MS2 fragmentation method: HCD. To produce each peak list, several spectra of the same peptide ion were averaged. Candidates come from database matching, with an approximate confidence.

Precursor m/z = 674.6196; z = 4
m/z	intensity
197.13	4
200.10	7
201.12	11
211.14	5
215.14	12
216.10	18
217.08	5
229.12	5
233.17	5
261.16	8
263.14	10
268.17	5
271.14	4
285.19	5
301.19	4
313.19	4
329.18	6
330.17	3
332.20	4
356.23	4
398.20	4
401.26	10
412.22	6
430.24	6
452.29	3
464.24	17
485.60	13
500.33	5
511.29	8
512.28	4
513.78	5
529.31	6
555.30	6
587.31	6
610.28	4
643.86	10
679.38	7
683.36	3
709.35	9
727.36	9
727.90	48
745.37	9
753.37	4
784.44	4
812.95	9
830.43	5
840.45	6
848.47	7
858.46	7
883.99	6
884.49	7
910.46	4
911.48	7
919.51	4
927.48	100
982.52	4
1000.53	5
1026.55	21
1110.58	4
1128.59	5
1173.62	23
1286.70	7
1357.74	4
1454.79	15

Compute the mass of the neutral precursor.
Subtract 1.00728 from the m/z and multiply the result by 4: 2694.449 Da.

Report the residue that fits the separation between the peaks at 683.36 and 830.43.
They sit 147.07 apart, and that matches phenylalanine (F) (residue mass 147.07).

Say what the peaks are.
m/z 197.13: internal VP
m/z 200.10: internal AAG
m/z 201.12: internal TV
m/z 211.14: internal LP
m/z 215.14: internal LT
m/z 216.10: b3
m/z 217.08: internal SE
m/z 233.17: internal LF-CO
m/z 261.16: internal LF
m/z 268.17: internal GLP
m/z 271.14: internal AAAG
m/z 301.19: a4
m/z 313.19: internal AAGL
m/z 329.18: b4
m/z 330.17: internal SEI
m/z 332.20: internal ALF
m/z 412.22: b5-H2O
m/z 464.24: y7++
m/z 485.60: y12+++
m/z 511.29: b6-H2O
m/z 513.78: y8++
m/z 555.30: y4
m/z 587.31: y9++
m/z 643.86: y10++
m/z 679.38: y11++
m/z 683.36: y5
m/z 727.36: b8-H2O
m/z 727.90: y12++
m/z 745.37: b8
m/z 753.37: internal PFQHKD
m/z 784.44: y13++
m/z 812.95: y14++
m/z 830.43: y6
m/z 840.45: b9-H2O
m/z 848.47: y15++
m/z 858.46: b9
m/z 883.99: y16++
m/z 884.49: y16++ isotope
m/z 910.46: y7-NH3
m/z 911.48: b10-H2O
m/z 919.51: y17++
m/z 927.48: y7
m/z 982.52: b11-H2O
m/z 1000.53: b11
m/z 1026.55: y8
m/z 1110.58: b13-H2O
m/z 1128.59: b13
m/z 1173.62: y9
m/z 1286.70: y10
m/z 1357.74: y11
m/z 1454.79: y12

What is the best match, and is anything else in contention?
  SGALTVSEIAAAGLPALFVPFQHKDR [99%]

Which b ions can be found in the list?
b3, b4, b8, b9, b11 and b13.

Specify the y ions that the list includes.
y4, y5, y6, y7, y8, y9, y10, y11, y12, y13, y14, y15, y16 and y17.